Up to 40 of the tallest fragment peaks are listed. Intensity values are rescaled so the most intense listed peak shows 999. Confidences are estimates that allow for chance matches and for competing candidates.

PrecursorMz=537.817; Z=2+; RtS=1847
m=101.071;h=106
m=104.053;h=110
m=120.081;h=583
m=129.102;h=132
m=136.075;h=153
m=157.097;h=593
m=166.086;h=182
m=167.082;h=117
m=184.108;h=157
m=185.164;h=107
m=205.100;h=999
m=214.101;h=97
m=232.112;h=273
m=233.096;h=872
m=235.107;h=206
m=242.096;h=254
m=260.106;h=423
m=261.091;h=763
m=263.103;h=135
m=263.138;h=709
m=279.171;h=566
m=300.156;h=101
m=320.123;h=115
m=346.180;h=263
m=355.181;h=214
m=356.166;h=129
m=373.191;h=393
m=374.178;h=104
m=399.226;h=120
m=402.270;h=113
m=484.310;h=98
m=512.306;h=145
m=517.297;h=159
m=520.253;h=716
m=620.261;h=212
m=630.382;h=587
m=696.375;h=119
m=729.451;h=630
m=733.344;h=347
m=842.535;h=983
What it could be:
* TMLVLDAIAK (99%)
Modifications: none
Elemental formula: C48H87N11O14S
Share of listed intensity explained: 39%
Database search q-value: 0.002
Neutral mass: 1073.619 Da
Matched peaks:
- 205.100: a2
- 842.535: y8
- 233.096: b2
- 729.451: y7
- 630.382: y6
- 346.180: b3
- 517.297: y5
- 129.102: y1-H2O
- 399.226: internal-VLDA
- 402.270: y4
- 104.053: M immonium
- 300.156: internal-LDA

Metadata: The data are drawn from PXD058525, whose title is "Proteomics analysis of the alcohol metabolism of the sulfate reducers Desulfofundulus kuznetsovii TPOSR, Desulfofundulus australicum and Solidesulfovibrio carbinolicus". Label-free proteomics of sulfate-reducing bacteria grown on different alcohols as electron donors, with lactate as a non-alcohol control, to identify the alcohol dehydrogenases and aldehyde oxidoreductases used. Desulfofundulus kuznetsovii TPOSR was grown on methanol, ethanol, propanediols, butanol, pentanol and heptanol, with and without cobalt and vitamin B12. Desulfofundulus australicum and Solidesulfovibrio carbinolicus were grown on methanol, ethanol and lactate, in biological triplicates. Recorded for this sample: organism: Desulfofundulus kuznetsovii; strain: TPOSR; material: cells; genotype: wild type; treatment: electron donor: lactate (control); dose: 20 mM; time: mid-exponential phase; setting: 55 °C. Proteins were digested with trypsin. Data were collected with HCD fragmentation on Orbitrap Exploris 480.